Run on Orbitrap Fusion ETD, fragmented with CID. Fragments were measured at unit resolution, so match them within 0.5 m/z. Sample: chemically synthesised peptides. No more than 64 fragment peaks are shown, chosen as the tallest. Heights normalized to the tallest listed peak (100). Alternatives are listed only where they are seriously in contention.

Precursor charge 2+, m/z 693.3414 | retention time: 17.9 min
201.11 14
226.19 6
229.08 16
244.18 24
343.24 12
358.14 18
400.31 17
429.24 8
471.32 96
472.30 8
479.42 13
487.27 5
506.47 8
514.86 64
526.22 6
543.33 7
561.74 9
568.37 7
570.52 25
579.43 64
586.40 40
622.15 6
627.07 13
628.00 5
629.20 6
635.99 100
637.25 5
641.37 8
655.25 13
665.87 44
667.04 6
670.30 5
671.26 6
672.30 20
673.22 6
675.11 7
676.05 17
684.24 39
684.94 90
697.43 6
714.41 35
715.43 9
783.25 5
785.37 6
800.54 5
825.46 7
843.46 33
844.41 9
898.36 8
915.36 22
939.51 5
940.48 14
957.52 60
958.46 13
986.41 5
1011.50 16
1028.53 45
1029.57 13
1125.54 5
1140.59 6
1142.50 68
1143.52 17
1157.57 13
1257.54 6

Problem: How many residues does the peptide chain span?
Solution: Residues: 12.

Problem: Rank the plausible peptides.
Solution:
1. DLEANEQDARPK (confidence 99%)

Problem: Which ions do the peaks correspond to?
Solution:
a2	201.11
y2-H2O	226.19
b2	229.08
y2	244.18
b3	358.14
y3	400.31
b4	429.24
y4	471.32
y4 isotope	472.30
y8²⁺	479.42
y9²⁺	514.86
b5-NH3	526.22
b5	543.33
y5-H2O	568.37
y10-H2O²⁺	570.52
y10²⁺	579.43
y5	586.40
y11-H2O²⁺	627.07
y11²⁺	635.99
b6-NH3	655.25
b6	672.30
b6 isotope	673.22
prec-H2O²⁺	684.24
y6-NH3	697.43
y6	714.41
y6 isotope	715.43
b7-NH3	783.25
b7	800.54
y7-H2O	825.46
y7	843.46
y7 isotope	844.41
b8-NH3	898.36
b8	915.36
y8-H2O	939.51
y8-NH3	940.48
y8	957.52
y8 isotope	958.46
b9	986.41
y9-NH3	1011.50
y9	1028.53
y9 isotope	1029.57
b10-NH3	1125.54
y10-NH3	1140.59
b10	1142.50
b10 isotope	1143.52
y10	1157.57

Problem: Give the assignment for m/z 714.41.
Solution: m/z 714.41 represents y6, namely the last 6 residues (QDARPK), charge 1+.